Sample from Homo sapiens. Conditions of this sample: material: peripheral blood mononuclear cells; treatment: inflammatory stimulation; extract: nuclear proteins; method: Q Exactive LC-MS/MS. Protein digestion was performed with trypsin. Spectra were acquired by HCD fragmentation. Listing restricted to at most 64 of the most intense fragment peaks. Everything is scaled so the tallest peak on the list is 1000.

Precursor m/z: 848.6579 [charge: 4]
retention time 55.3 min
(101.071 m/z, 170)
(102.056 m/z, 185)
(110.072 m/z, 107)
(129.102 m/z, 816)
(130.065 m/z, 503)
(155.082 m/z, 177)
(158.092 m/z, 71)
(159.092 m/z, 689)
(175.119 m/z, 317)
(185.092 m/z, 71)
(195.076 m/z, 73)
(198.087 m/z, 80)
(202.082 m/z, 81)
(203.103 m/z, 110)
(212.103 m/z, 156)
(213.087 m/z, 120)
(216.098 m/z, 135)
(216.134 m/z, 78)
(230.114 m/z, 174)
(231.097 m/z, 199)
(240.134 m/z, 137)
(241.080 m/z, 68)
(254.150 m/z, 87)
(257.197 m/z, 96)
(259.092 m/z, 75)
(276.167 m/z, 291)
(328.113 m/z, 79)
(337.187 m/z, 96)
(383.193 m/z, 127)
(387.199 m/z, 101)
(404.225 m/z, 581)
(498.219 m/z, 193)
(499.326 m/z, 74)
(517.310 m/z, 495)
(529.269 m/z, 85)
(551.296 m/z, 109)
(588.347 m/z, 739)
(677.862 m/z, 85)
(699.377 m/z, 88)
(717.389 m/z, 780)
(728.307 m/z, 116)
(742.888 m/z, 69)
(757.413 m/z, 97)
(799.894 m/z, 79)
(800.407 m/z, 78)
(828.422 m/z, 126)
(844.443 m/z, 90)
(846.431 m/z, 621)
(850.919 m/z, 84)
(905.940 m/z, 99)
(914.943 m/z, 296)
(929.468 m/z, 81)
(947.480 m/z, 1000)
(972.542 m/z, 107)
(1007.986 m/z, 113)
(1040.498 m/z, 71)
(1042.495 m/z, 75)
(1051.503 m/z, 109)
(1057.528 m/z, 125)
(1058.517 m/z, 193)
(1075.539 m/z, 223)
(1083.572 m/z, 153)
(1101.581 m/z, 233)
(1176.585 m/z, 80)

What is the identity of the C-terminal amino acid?
Arginine [R].

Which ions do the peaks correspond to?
{"175.12": "y1", "276.17": "y2", "404.23": "y3", "517.31": "y4", "588.35": "y5", "717.39": "y6", "846.43": "y7", "947.48": "y8", "1075.54": "y9", "1176.59": "y10", "257.20": "b2", "129.10": "b2^2", "499.33": "b4", "757.41": "b6", "844.44": "b7", "972.54": "b8", "1101.58": "b9", "551.30": "b9^2", "677.86": "b12^2", "799.89": "b14^2", "914.94": "b16^2", "1007.99": "b17^2", "1051.50": "b18^2", "158.09": "y1-NH3", "387.20": "y3-NH3", "699.38": "y6-H2O", "828.42": "y7-H2O", "929.47": "y8-H2O", "1057.53": "y9-H2O", "1058.52": "y9-NH3", "529.27": "y9-H2O^2", "1083.57": "b9-H2O", "905.94": "b16-H2O^2", "1042.50": "b18-H2O^2", "155.08": "int PG", "198.09": "int NT-H2O", "202.08": "int SN", "203.10": "int TE-CO", "212.10": "int TQ-H2O", "213.09": "int TE-H2O", "216.10": "int NT", "216.13": "int SK", "230.11": "int TQ", "231.10": "int TE", "241.08": "int EE-H2O", "254.15": "int PGV", "259.09": "int EE", "383.19": "int EPGV", "498.22": "int PGVED", "101.07": "imm Q", "102.06": "imm E", "159.09": "imm W"}

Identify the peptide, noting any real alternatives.
KKEIEESKEPGVEDTEWSNTQTEEAIQTR
Match confidence: confident

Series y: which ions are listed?
y1, y2, y3, y4, y5, y6, y7, y8, y9 and y10.

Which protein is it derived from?
Serine/threonine-protein kinase VRK1 (VRK1, Q99986), residues 359 to 387.

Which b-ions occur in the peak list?
b2, b4, b6, b7, b8, b9, b12, b14, b16, b17 and b18.